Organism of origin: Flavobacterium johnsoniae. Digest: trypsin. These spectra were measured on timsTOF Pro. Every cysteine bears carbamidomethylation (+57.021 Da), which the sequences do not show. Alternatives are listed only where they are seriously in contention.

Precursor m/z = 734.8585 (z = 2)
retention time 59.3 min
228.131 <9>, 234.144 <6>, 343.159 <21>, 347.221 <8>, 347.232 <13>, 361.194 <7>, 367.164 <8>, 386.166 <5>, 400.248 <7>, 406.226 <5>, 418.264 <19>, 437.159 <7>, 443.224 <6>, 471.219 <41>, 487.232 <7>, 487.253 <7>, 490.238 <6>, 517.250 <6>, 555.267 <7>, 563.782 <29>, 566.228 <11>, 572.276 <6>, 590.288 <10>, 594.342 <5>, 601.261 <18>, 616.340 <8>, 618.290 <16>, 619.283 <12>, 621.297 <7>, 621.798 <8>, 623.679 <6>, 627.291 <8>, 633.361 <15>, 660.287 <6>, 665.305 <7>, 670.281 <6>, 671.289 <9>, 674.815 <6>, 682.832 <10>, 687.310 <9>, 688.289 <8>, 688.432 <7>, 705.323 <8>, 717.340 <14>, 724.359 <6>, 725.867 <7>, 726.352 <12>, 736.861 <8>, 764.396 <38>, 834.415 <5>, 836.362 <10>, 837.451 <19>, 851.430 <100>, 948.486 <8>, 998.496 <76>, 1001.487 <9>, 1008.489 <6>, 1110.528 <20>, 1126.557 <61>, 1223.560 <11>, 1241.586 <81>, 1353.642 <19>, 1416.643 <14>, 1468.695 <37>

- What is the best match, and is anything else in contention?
  NLDQFSMNTALSK
Certainty: 99%

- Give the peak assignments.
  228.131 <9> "b2", 234.144 <6> "y2", 343.159 <21> "b3", 347.221 <8> "none", 347.232 <13> "y3", 361.194 <7> "none", 367.164 <8> "none", 386.166 <5> "none", 400.248 <7> "none", 406.226 <5> "none", 418.264 <19> "y4", 437.159 <7> "none", 443.224 <6> "a4", 471.219 <41> "b4", 487.232 <7> "none", 487.253 <7> "none", 490.238 <6> "none", 517.250 <6> "none", 555.267 <7> "y10-NH3++", 563.782 <29> "y10++", 566.228 <11> "none", 572.276 <6> "none", 590.288 <10> "none", 594.342 <5> "none", 601.261 <18> "b5-NH3", 616.340 <8> "y6-NH3", 618.290 <16> "b5", 619.283 <12> "none", 621.297 <7> "y11++", 621.798 <8> "y11++ M+1", 623.679 <6> "none", 627.291 <8> "none", 633.361 <15> "y6", 660.287 <6> "none", 665.305 <7> "none", 670.281 <6> "none", 671.289 <9> "none", 674.815 <6> "none", 682.832 <10> "none", 687.310 <9> "b6-H2O", 688.289 <8> "b6-NH3", 688.432 <7> "none", 705.323 <8> "b6", 717.340 <14> "none", 724.359 <6> "none", 725.867 <7> "none", 726.352 <12> "p-NH3++", 736.861 <8> "none", 764.396 <38> "y7", 834.415 <5> "y8-NH3", 836.362 <10> "b7", 837.451 <19> "none", 851.430 <100> "y8", 948.486 <8> "none", 998.496 <76> "y9", 1001.487 <9> "none", 1008.489 <6> "none", 1110.528 <20> "none", 1126.557 <61> "y10", 1223.560 <11> "y11-H2O", 1241.586 <81> "y11", 1353.642 <19> "none", 1416.643 <14> "none", 1468.695 <37> "none"